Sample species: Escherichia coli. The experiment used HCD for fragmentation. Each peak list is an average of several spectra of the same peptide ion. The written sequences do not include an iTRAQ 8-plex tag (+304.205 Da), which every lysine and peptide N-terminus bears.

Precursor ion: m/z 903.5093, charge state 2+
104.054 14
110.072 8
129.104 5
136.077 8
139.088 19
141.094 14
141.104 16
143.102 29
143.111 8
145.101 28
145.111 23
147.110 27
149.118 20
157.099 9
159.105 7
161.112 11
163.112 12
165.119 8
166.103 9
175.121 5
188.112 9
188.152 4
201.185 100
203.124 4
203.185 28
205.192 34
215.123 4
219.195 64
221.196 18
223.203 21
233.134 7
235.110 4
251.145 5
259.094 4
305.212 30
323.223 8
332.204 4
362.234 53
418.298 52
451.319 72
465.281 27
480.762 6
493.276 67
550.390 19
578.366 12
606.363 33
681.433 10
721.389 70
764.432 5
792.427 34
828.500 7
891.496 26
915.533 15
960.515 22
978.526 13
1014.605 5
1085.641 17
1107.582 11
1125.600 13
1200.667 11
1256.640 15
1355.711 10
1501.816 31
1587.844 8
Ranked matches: {"GMIN(+0.98)AVSFMVK": "99%"}
Mods: deamidation on N4; Molecular formula: C67[13C]14H136N18[15N]2O21S2; Calculated monoisotopic mass: 1805.0041 Da; Intensity explained: 48%; Bonds covered: 10 of 10; Protein match: Large ribosomal subunit protein uL30 (rpmD, P0AG51); Protein positions: 46-56; Species: Escherichia coli
Ions assigned: 451.319 (y1), 721.389 (b4), 493.276 (b2), 362.234 (b1), 792.427 (b5), 606.363 (b3), 305.212 (tag ion), 465.281 (a2), 891.496 (b6), 960.515 (b7-18), 550.390 (y2), 1085.641 (y7), 915.533 (y5), 1256.640 (b9), 104.054 (immonium M), 1125.600 (b8), 978.526 (b7), 578.366 (a3), 1200.667 (y8), 1107.582 (b8-18), 681.433 (y3), 1355.711 (b10), 828.500 (y4), 764.432 (a5), 1014.605 (y6), 235.110 (int(SF))